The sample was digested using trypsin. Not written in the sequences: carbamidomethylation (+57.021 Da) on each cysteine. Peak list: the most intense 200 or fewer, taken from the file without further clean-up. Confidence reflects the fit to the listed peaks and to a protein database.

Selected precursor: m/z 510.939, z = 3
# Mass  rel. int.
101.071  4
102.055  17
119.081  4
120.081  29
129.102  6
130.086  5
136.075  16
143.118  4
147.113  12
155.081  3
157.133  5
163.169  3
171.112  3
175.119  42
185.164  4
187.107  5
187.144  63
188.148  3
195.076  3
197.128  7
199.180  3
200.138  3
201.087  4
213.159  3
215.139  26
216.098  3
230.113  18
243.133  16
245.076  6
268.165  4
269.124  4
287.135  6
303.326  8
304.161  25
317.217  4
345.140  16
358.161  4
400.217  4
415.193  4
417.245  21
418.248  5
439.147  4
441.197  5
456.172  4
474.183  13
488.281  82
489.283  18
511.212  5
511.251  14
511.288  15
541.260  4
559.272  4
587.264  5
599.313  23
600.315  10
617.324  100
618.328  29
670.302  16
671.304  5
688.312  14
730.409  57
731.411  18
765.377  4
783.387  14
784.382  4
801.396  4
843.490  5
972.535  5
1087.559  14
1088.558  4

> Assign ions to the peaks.
175.119 y1 +R
304.161 y2 +E
417.245 y3 +I
488.281 y4 +A
617.324 y5 +E
730.409 y6 +L
843.490 y7 +L
972.535 y8 +E
1087.559 y9 +D
215.139 b2 +TI
559.272 b5 +TQD
688.312 b6 +E
801.396 b7 +L
287.135 y2-NH3
400.217 y3-NH3
599.313 y5-H2O
197.128 b2-H2O
541.260 b5-H2O
670.302 b6-H2O
783.387 b7-H2O
187.144 a2
201.087 int EA
230.113 int TQ
243.133 int EL
245.076 int DE
345.140 int TQD
358.161 int DEL
474.183 int TQDE
101.071 Q immonium
102.055 E immonium
188.148 a2 isotope
418.248 y3 isotope
489.283 y4 isotope
600.315 y5-H2O isotope
618.328 y5 isotope
671.304 b6-H2O isotope
731.411 y6 isotope
1088.558 y9 isotope

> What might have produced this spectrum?
TITQDELLEAIER
Conf.: almost certain, 99%

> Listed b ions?
b2, b5, b6 and b7.